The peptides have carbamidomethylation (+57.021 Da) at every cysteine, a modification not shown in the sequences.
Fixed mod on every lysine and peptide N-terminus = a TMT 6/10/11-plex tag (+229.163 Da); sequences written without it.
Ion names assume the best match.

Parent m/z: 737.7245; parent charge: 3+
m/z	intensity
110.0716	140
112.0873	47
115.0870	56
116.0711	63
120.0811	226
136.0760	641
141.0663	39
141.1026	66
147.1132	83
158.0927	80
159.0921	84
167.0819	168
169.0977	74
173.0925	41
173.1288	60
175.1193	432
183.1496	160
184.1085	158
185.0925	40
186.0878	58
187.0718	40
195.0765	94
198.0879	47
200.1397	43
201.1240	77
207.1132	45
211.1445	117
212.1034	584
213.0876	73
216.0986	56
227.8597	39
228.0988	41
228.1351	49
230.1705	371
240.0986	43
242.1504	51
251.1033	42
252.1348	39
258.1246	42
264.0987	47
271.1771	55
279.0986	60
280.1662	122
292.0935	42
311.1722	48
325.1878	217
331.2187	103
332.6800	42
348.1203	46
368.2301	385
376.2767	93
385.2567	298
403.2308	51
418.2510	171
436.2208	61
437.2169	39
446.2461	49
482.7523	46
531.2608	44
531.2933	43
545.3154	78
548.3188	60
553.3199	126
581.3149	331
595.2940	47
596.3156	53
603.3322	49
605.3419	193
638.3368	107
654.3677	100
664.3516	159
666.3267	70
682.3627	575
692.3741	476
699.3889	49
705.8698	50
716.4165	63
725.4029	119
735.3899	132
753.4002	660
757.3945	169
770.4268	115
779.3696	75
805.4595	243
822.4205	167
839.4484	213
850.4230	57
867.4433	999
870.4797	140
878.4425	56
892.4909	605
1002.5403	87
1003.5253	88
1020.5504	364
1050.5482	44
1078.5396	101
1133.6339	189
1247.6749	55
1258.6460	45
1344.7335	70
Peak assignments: {"112.0873": "R-17 immonium", "136.0760": "Y immonium", "158.0927": "y1-17", "173.0925": "internal TA", "173.1288": "internal SL-28", "175.1193": "y1", "183.1496": "internal PL-28", "184.1085": "internal NP-28", "186.0878": "internal AN", "198.0879": "internal QS-18", "200.1397": "internal NL-28", "201.1240": "internal SL", "211.1445": "internal PL", "212.1034": "internal NP", "216.0986": "internal QS", "228.1351": "internal NL", "230.1705": "cleaved tag", "242.1504": "internal LQ", "251.1033": "internal SY", "271.1771": "y2-17", "325.1878": "internal PNL", "331.2187": "b1", "368.2301": "y3-17", "385.2567": "y3", "403.2308": "y7^2+", "418.2510": "b2", "531.2933": "y4-17", "548.3188": "y4", "553.3199": "a3", "581.3149": "b3", "605.3419": "y5", "654.3677": "a4", "664.3516": "b4-18", "682.3627": "b4", "692.3741": "y6", "725.4029": "a5", "735.3899": "b5-18", "753.4002": "b5", "805.4595": "y7", "839.4484": "a6", "850.4230": "b6-17", "867.4433": "b6", "892.4909": "y8", "1002.5403": "y9-18", "1003.5253": "y9-17", "1020.5504": "y9", "1050.5482": "a8", "1078.5396": "b8", "1133.6339": "y10", "1247.6749": "y11", "1344.7335": "y12"}
Candidate: TSYTANPNLQSLSGYPLR (99%)
Error: -0.8 ppm
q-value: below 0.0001
Source protein: Coatomer subunit alpha (alphaCOP, O77285)
Location: 978-995

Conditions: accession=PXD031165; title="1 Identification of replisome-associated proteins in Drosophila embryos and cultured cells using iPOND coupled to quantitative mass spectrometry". Species of origin: Drosophila melanogaster. iPOND (isolation of proteins on nascent DNA) coupled to TMT quantitative proteomics was used to identify replication fork-associated proteins in post-MZT Drosophila embryos and cultured S2 cells. EdU pulse-labelled samples were compared with thymidine chase controls across biological replicates multiplexed in one TMT experiment per system. Sample details: extract: iPOND streptavidin pull-down of EdU-labelled nascent chromatin; multiplexed conditions: EdU pulse and thymidine chase replicates. enzyme=trypsin. Precursor fragmentation: HCD.